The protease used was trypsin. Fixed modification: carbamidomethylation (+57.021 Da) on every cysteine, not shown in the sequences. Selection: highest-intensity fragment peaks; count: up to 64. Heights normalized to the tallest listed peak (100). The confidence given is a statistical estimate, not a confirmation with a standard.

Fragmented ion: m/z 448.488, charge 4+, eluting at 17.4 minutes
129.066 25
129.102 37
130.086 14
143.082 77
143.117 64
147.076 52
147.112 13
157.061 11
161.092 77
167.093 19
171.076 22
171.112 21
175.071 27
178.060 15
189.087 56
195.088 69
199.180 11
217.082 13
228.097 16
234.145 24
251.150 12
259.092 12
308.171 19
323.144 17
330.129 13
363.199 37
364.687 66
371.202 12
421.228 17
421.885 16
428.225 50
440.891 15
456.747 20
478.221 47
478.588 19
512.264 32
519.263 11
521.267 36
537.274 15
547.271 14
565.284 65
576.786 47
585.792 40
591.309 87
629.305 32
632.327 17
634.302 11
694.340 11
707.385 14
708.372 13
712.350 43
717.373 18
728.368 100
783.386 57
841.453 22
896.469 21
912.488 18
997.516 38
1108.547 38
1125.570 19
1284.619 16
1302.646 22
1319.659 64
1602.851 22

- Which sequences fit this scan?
  STGLIGHQTLAFHGHSK - very strong, 99%

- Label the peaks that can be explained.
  {"y1": 147.112, "y2": 234.145, "y3": 371.202, "y4": 428.225, "y5": 565.284, "y6": 712.350, "y7": 783.386, "y8": 896.469, "y9": 997.516, "y10": 1125.570, "y12": 1319.659, "y15": 1602.851, "b2": 189.087, "y1-18": 129.102, "y1-17": 130.086, "y5-18": 547.271, "y6-18": 694.340, "y10-17": 1108.547, "y12-17": 1302.646, "b2-18": 171.076, "b3-18": 228.097, "a2": 161.092, "internal-IGH": 308.171, "internal-GHQ": 323.144}
Likely also present: SSEEALHLDSTR (3+, m/z 448.88): b2 175.071, y3 363.199, y4 478.221, y5 591.309, y6 728.368, y7 841.453, y8 912.488